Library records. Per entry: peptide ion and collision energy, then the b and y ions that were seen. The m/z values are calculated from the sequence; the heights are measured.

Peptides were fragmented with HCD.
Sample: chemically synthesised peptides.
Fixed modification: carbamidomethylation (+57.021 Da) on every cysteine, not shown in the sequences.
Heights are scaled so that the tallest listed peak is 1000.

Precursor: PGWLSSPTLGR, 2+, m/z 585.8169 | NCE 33
<pre>
picco 155.08: 290 b2
picco 175.12: 1000 y1
picco 232.14: 123 y2
picco 341.16: 482 b3
picco 345.22: 57 y3
picco 454.24: 86 b4
picco 543.32: 234 y5
picco 630.36: 176 y6
picco 717.39: 701 y7
picco 830.47: 233 y8
</pre>

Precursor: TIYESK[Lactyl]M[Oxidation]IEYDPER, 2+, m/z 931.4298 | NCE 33
<pre>
picco 175.12: 279 y1
picco 215.14: 417 b2
picco 378.20: 72 b3
picco 401.21: 1000 y3
picco 516.24: 71 y4
picco 679.30: 117 y5
picco 808.35: 136 y6
picco 921.43: 146 y7
picco 1068.47: 54 y8
</pre>

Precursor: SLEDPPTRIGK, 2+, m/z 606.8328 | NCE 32
<pre>
picco 147.11: 708 y1
picco 201.12: 180 b2
picco 204.13: 534 y2
picco 317.22: 641 y3
picco 330.17: 325 b3
picco 448.73: 44 b8 2+
picco 505.27: 19 b9 2+
picco 542.25: 99 b5
picco 563.32: 33 y10 2+
picco 896.45: 1000 b8
picco 1009.53: 140 b9
picco 1066.55: 189 b10
</pre>

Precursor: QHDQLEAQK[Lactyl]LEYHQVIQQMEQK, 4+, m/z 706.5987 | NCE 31
<pre>
picco 147.11: 918 y1
picco 266.12: 229 b2
picco 268.13: 23 y4 2+
picco 275.17: 395 y2
picco 311.65: 34 b5 2+
picco 332.16: 130 y5 2+
picco 381.15: 46 b3
picco 384.19: 21 b9 3+
picco 404.21: 13 y3
picco 411.69: 70 b7 2+
picco 502.27: 25 y8 2+
picco 509.21: 418 b4
picco 519.25: 191 b12 3+
picco 535.25: 159 y4
picco 575.78: 225 b9 2+
picco 622.29: 281 b5
picco 632.32: 153 b10 2+
picco 634.82: 192 y10 2+
picco 640.65: 132 b15 3+
picco 663.31: 409 y5
picco 668.01: 32 y15 3+
picco 716.36: 150 y11 2+
picco 751.34: 343 b6
picco 778.37: 92 b12 2+
picco 780.88: 119 y12 2+
picco 791.37: 584 y6
picco 807.39: 19 b19 3+
picco 822.37: 253 b7
picco 837.42: 1000 y13 2+
picco 904.46: 375 y7
picco 910.93: 28 b14 2+
picco 937.48: 379 y14 2+
picco 950.43: 468 b8
picco 1003.52: 196 y8
picco 1037.03: 110 y16 2+
picco 1101.55: 79 y17 2+
picco 1131.58: 190 y9
picco 1268.64: 33 y10
picco 1279.63: 61 y20 2+
</pre>

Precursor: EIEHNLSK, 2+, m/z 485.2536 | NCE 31
<pre>
picco 147.11: 1000 y1
picco 234.14: 368 y2
picco 243.13: 302 b2
picco 299.67: 24 y5 2+
picco 347.23: 219 y3
picco 364.19: 80 y6 2+
picco 412.20: 779 b7 2+
picco 420.73: 355 y7 2+
picco 461.27: 116 y4
picco 598.33: 234 y5
picco 623.28: 101 b5
picco 727.37: 294 y6
picco 736.36: 72 b6
picco 823.39: 89 b7
picco 840.46: 446 y7
</pre>

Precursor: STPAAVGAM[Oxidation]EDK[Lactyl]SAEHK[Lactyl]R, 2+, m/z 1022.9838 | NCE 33
<pre>
picco 175.12: 225 y1
picco 357.18: 140 b4
picco 375.24: 194 y2
picco 428.21: 218 b5
picco 512.29: 336 y3
picco 712.37: 156 y5
picco 759.85: 229 y12 2+
picco 799.41: 311 y6
picco 809.38: 229 y13 2+
picco 844.90: 280 y14 2+
picco 928.94: 966 y16 2+
picco 999.52: 769 y7
picco 1114.55: 239 y8
picco 1243.59: 321 y9
picco 1390.63: 283 y10
picco 1461.66: 160 y11
picco 1518.69: 1000 y12
picco 1617.75: 266 y13
</pre>